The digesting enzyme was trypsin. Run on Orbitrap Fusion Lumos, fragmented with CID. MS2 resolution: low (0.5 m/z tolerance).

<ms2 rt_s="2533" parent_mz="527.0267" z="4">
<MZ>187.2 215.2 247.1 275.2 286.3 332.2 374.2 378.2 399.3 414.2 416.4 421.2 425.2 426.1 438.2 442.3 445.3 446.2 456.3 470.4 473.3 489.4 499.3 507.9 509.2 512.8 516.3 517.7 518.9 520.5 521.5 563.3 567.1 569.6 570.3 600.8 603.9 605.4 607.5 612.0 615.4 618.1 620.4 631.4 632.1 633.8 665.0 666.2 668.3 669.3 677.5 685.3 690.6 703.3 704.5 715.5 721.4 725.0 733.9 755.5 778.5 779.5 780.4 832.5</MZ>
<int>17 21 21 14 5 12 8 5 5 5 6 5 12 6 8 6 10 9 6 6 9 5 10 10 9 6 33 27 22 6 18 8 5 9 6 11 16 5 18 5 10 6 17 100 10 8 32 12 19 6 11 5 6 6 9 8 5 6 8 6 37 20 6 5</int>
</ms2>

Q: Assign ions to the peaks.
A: 425.2 = y3 +IHR, 499.3 = y8^2, 563.3 = y9^2 +Q, 607.5 = y15^3, 631.4 = y16^3 +A, 665.0 = y17^3 +T, 215.2 = b2 +IT, 286.3 = b3 +A, 399.3 = b4 +L, 470.4 = b5 +A, 612.0 = b11^2, 733.9 = b13^2 +ED, 509.2 = y4-NH3, 187.2 = a2

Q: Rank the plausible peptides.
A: ITALAFHPEQNEDLTIHR [99%]

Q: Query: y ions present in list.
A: y3, y8, y9, y15, y16 and y17.